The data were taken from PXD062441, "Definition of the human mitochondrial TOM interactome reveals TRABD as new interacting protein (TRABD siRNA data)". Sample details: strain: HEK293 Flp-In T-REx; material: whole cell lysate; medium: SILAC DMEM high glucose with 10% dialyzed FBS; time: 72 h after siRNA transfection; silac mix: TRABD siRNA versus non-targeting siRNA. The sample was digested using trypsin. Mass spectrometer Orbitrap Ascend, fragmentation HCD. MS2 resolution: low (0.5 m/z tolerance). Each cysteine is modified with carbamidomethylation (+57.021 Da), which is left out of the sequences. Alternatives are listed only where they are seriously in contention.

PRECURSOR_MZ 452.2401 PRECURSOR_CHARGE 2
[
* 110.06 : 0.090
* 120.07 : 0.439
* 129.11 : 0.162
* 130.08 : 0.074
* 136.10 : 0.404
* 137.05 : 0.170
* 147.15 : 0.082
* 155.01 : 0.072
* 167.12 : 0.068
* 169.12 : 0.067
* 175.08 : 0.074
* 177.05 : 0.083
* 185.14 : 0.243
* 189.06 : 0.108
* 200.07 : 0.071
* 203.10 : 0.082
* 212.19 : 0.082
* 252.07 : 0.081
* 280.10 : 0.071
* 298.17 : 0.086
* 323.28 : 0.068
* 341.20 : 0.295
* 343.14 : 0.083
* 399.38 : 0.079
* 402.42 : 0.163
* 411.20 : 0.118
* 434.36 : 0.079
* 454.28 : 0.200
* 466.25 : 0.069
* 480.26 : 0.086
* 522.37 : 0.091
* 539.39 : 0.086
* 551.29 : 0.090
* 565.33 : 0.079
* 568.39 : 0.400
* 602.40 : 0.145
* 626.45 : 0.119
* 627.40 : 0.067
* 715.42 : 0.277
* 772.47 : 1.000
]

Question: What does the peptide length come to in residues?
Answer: It contains 8 residues.

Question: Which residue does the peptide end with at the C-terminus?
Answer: Arginine [R].

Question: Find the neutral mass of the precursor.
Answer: It comes to 902.466 Da, via (m/z − 1.00728) × 2.

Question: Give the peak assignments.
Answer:
120.07	F immonium
167.12	y1-H2O+
185.14	y1+
189.06	b2+
323.28	y3-H2O+
341.20	y3+
454.28	y4+
551.29	y5-NH3+
568.39	y5+
715.42	y6+
772.47	y7+

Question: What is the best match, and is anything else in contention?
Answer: MGFNIGVR[Label:13C(6)15N(4)]
Probability correct: 99%